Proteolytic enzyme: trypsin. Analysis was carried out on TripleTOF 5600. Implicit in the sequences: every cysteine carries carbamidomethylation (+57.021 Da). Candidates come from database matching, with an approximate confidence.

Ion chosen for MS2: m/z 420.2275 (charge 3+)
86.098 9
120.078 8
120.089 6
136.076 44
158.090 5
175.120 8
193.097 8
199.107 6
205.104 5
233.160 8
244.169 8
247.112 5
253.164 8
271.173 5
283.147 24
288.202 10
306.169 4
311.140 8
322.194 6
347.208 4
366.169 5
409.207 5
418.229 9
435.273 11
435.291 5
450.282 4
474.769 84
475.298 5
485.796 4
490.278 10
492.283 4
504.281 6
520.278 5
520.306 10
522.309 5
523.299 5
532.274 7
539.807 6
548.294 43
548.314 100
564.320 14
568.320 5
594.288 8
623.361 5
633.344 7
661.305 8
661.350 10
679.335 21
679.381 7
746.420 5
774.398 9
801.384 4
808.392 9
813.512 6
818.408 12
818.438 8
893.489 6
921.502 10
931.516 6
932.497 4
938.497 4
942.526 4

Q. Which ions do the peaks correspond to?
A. y1 (175.12); y2 (288.20); y3 (435.27); y4 (564.32); y5 (679.34); y6 2+ (418.23); y7 2+ (474.77); y8 2+ (548.29); b2 (311.14); y1-NH3 (158.09); y2-NH3 (271.17); y6-NH3 (818.41); y7-NH3 (931.52); a2 (283.15); imm L/I (86.10); imm F (120.08); imm Y (136.08)

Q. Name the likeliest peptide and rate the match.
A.
1. YFIRDEFLR, confident

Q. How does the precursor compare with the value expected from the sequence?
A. We calculate m/z 420.2241, so the error is +8.0 ppm.

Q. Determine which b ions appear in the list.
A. b2.